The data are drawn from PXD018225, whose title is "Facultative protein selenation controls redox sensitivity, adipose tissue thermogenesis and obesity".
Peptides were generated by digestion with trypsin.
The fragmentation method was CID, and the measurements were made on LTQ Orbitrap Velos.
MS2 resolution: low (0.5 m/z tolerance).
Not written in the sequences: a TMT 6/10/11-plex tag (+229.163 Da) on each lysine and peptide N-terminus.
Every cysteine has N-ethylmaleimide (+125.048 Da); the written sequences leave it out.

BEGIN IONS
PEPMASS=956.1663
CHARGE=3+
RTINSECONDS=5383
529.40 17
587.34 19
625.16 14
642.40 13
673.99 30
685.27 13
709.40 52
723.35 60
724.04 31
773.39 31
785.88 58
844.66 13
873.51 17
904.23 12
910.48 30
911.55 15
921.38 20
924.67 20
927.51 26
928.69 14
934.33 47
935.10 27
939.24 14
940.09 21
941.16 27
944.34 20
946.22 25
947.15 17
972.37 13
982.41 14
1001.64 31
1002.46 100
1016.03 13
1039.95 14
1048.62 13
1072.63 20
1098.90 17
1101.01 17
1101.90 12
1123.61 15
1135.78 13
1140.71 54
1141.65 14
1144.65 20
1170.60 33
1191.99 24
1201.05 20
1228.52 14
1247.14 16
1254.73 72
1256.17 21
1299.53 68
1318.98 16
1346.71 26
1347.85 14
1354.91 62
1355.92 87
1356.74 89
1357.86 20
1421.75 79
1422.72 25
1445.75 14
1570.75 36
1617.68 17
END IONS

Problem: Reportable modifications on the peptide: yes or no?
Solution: None to report.

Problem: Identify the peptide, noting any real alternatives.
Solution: ECPSRPPQPVPNSSSLLGSLFGSR (prob. 99%)

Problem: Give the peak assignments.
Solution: [(1421.75, "y14"), (1254.73, "y23 2+"), (723.35, "y7"), (1140.71, "y22 2+"), (910.48, "b5-NH3"), (673.99, "b9 2+"), (1346.71, "b9 or b23 2+"), (927.51, "b5"), (1422.72, "y14 iso1"), (1072.63, "b17 2+"), (1201.05, "b20 2+"), (1144.65, "b19 2+"), (587.34, "b2"), (1617.68, "y16"), (873.51, "y17 2+"), (1101.01, "b18 2+"), (1123.61, "y11"), (911.55, "b5-NH3 iso1"), (1445.75, "b10"), (928.69, "b5 iso1"), (1016.03, "b16 2+"), (1048.62, "y20 2+"), (1135.78, "b19-H2O 2+")]

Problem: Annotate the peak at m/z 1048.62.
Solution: m/z 1048.62: y20 2+, the last 20 residues (RPPQPVPNSSSLLGSLFGSR), charge 2+.